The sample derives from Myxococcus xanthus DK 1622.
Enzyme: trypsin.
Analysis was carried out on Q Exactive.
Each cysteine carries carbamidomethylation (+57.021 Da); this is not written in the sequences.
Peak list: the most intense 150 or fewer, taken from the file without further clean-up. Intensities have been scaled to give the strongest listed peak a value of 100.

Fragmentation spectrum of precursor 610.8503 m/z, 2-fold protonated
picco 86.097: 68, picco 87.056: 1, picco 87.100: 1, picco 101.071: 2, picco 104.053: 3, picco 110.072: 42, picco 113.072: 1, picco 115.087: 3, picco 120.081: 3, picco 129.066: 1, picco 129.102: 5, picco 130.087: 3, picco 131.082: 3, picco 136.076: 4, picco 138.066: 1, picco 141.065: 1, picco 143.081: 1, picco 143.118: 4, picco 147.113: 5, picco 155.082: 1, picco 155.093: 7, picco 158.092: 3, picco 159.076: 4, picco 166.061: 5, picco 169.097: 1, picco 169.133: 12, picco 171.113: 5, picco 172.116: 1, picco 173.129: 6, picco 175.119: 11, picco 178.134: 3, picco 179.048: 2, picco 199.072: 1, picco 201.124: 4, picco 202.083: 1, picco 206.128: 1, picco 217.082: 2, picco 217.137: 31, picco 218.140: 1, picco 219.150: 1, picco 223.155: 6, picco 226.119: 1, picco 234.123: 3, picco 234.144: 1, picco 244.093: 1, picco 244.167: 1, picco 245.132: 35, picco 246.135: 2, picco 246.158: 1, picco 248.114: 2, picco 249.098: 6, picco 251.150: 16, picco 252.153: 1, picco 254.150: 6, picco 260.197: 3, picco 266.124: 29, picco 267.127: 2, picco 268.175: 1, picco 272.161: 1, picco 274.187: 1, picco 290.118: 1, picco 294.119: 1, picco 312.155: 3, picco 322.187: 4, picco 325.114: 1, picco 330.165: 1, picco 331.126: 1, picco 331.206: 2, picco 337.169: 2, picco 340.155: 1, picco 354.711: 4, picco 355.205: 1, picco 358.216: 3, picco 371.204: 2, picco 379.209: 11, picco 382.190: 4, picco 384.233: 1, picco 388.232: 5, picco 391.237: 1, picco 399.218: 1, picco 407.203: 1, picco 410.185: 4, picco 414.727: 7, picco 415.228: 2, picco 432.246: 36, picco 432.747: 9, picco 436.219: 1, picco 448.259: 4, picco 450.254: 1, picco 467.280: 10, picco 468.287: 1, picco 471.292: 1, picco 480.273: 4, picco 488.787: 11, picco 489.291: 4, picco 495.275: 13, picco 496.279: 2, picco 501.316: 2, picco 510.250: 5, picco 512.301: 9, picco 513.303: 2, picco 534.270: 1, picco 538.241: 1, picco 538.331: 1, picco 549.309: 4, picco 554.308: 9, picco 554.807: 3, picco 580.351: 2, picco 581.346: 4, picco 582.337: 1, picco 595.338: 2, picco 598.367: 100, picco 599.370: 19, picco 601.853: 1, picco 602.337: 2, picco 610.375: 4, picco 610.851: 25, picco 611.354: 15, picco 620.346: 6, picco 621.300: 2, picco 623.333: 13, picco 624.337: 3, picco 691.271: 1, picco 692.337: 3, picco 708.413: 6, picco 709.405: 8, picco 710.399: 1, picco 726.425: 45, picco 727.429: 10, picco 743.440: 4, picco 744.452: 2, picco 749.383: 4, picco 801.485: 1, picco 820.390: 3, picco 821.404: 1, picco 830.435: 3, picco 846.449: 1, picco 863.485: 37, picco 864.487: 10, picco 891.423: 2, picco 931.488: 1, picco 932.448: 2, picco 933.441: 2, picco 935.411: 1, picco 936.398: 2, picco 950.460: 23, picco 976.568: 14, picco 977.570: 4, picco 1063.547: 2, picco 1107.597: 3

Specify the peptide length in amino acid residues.
11 amino acid residues.

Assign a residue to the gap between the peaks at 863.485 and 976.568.
A gap of 113.083 fits leucine or isoleucine (L/I), residue mass 113.084.

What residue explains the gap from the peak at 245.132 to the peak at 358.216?
The distance between the peaks is 113.084, which fits the residue mass of leucine or isoleucine (L/I), 113.084.

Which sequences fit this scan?
IMIHQPLGGVR - very strong

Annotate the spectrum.
m/z 86.097: imm L/I
m/z 87.100: imm L/I iso1
m/z 101.071: imm Q
m/z 104.053: imm M
m/z 110.072: imm H
m/z 143.118: int LG-CO
m/z 158.092: y(1)-NH3
m/z 171.113: int LG
m/z 172.116: int LG iso1
m/z 175.119: y(1)
m/z 217.137: a(2)
m/z 218.140: a(2) iso1
m/z 223.155: int IH-CO
m/z 226.119: int QP
m/z 245.132: b(2)
m/z 246.135: b(2) iso1
m/z 251.150: int IH
m/z 252.153: int IH iso1
m/z 266.124: int HQ
m/z 267.127: int HQ iso1
m/z 274.187: y(2)
m/z 331.206: y(3)
m/z 355.205: y(7)-NH3^2
m/z 358.216: b(3)
m/z 371.204: y(4)-NH3
m/z 379.209: int IHQ
m/z 382.190: int MIH
m/z 388.232: y(4)
m/z 432.246: y(8)^2
m/z 432.747: y(8)^2 iso1
m/z 467.280: a(4)
m/z 468.287: a(4) iso1
m/z 480.273: y(9)-NH3^2
m/z 488.787: y(9)^2
m/z 489.291: y(9)^2 iso1
m/z 495.275: b(4)
m/z 496.279: b(4) iso1
m/z 501.316: y(5)
m/z 510.250: int MIHQ
m/z 554.308: y(10)^2
m/z 554.807: y(10)^2 iso1
m/z 581.346: y(6)-NH3
m/z 595.338: a(5)
m/z 598.367: y(6)
m/z 599.370: y(6) iso1
m/z 602.337: precursor-NH3^2
m/z 610.851: precursor^2
m/z 611.354: precursor^2 iso1
m/z 623.333: b(5)
m/z 624.337: b(5) iso1
m/z 709.405: y(7)-NH3
m/z 726.425: y(7)
m/z 727.429: y(7) iso1
m/z 863.485: y(8)
m/z 864.487: y(8) iso1
m/z 976.568: y(9)
m/z 977.570: y(9) iso1
Probably mixed in: ASISNEATGMIK [z=2] - y(1) 147.113, b(2) 159.076, y(2) 260.197, b(3) 272.161, y(3) 391.237, y(4) 448.259, y(5) 549.309, y(6) 620.346, y(7) 749.383, y(9) 950.460, y(10) 1063.547